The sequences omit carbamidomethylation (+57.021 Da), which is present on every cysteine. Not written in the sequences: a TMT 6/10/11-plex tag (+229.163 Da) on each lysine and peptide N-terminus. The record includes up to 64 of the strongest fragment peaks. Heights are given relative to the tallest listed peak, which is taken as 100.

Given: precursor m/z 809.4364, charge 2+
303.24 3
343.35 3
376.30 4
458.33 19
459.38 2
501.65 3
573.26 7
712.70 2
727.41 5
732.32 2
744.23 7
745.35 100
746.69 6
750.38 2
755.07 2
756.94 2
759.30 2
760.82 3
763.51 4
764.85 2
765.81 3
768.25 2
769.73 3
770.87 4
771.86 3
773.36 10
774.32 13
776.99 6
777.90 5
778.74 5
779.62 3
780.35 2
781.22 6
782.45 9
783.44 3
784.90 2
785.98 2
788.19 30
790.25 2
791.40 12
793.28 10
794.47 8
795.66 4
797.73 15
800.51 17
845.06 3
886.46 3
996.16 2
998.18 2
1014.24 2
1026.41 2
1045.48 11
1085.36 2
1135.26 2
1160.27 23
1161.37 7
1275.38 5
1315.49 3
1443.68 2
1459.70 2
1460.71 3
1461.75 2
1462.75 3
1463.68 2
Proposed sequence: LN(+0.98)DSILQATEQR
Certainty: 99%
Competing matches: none close
Formula: C65[13C]4H117N18[15N]O25 | Precursor mass error: +0.6 ppm | Bonds covered: 7 of 11 | From protein: Desmoplakin (DSP, P15924) | Organism: Homo sapiens
Peaks accounted for: 745.35: a5; 1160.27: y10; 458.33: b2; 800.51: parent-H2O²⁺; 1045.48: y9; 773.36: b5; 573.26: b3; 1161.37: y10 iso1; 1315.49: b10; 343.35: b1; 886.46: b6; 303.24: y2; 732.32: y6; 1443.68: b11; 459.38: b2 iso1

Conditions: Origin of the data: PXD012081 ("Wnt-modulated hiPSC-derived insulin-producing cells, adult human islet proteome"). The biological material was derived from Homo sapiens. Conditions of this sample: run type: fraction series; material: hiPSC-derived pancreatic endocrine cells and adult pancreatic islets (mixed in TMT pool); extract: basic pH reversed-phase peptide fraction. Proteins were cut into peptides with trypsin. Instrument: Orbitrap Fusion; fragmentation: CID. Low-resolution MS/MS; allow 0.5 m/z on fragment masses.